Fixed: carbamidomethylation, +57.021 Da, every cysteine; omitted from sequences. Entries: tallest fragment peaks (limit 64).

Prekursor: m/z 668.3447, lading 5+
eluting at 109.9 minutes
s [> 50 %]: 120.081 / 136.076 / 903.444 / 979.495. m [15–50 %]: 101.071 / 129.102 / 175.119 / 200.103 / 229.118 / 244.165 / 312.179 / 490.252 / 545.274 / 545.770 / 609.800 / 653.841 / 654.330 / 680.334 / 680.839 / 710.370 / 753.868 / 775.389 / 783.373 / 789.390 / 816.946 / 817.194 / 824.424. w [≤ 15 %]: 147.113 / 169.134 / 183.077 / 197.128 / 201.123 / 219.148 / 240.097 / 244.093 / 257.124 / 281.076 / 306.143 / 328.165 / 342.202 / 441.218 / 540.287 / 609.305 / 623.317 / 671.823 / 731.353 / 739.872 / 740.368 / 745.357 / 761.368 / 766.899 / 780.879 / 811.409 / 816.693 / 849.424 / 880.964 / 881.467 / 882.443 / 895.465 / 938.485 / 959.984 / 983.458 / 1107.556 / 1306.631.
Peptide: FVDRQKEVNENFAIDLIAQQPVNEVEHR
Confidence: 0.99
PTMs: none
Formula: C146H229N43O47
Precursor mass error: +0.6 ppm
Intensity explained: 67%
Bonds covered: 16 of 27
Source protein: NADH dehydrogenase [ubiquinone] iron-sulfur protein 6, mitochondrial (Ndufs6, P52503)
Position in protein: 48-75
Taxon: Mus musculus
Stretches of unproven order: F1-E10, A18-Q19, N23-E24
Interpreted peaks: 101.07: immonium Q; 120.08: immonium F; 169.13: internal-PV-CO; 175.12: y1; 197.13: internal-PV; 200.10: internal-AQ; 201.12: internal-EV-CO; 219.15: a2; 229.12: internal-EV; 244.09: internal-NE; 257.12: internal-QQ; 312.18: y2; 342.20: internal-IDL; 441.22: y3; 490.25: y8^2+; 540.29: y4; 545.27: y9-H2O^2+; 545.77: y9-NH3^2+; 609.31: y10-H2O^2+; 609.80: y10-NH3^2+; 623.32: b10^2+; 671.82: b11-NH3^2+; 680.33: b11^2+; 680.84: b11^2+ isotope; 710.37: y12^2+; 745.36: b12-NH3^2+; 753.87: b12^2+; 780.88: b13-NH3^2+; 783.37: y6; 789.39: b13^2+; 824.42: y14^2+; 880.96: y15^2+; 881.47: y15^2+ isotope; 882.44: y7; 903.44: b15^2+; 959.98: b16^2+; 979.50: y8; 1107.56: y9; 1306.63: y11

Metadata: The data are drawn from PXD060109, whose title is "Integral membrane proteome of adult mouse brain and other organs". Organism of origin: Mus musculus. Sample conditions: genotype: wild type; material: heart; extract: integral membrane fraction (carbonate-extracted); time: adult. Digest: trypsin.